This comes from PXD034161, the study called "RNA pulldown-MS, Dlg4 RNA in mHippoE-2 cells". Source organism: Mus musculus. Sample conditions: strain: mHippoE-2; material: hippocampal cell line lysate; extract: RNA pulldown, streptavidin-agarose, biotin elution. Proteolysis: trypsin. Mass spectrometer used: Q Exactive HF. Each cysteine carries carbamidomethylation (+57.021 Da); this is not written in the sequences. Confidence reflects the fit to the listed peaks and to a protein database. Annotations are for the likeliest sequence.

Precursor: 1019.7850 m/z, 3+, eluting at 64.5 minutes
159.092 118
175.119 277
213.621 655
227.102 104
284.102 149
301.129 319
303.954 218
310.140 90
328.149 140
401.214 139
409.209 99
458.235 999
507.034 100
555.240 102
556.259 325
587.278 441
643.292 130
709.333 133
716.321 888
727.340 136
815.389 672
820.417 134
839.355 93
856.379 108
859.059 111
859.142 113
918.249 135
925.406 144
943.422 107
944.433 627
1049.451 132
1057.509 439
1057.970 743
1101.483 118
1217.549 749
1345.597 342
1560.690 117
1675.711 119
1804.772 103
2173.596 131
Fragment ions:
175.12 → y1
401.21 → y3
458.24 → y4
587.28 → y5
716.32 → y6
815.39 → y7
944.43 → y8
1057.51 → y9
1217.55 → y10
1345.60 → y11
1560.69 → y13
1675.71 → y14
1804.77 → y15
1057.97 → y19++
1101.48 → y20++
301.13 → b2
727.34 → b6
856.38 → b7
943.42 → b8
1049.45 → y19-NH3++
284.10 → b2-NH3
709.33 → b6-H2O
839.36 → b7-NH3
925.41 → b8-H2O
227.10 → int(PE)
310.14 → int(PET-H2O)
328.15 → int(PET)
555.24 → int(PGGVED)
556.26 → int(PETVE)
643.29 → int(PETVES)
159.09 → imm W
Peptide matches:
  WNPETVESPGGVEDSQQCLEVEEGPER [confident]
Molecular formula: C127H193N35O51S
Precursor mass error: +0.9 ppm
Cleavages seen: 17 of 26
Source protein: Nestin (Nes, Q6P5H2)
Species: Mus musculus
Neutral mass: 3056.333 Da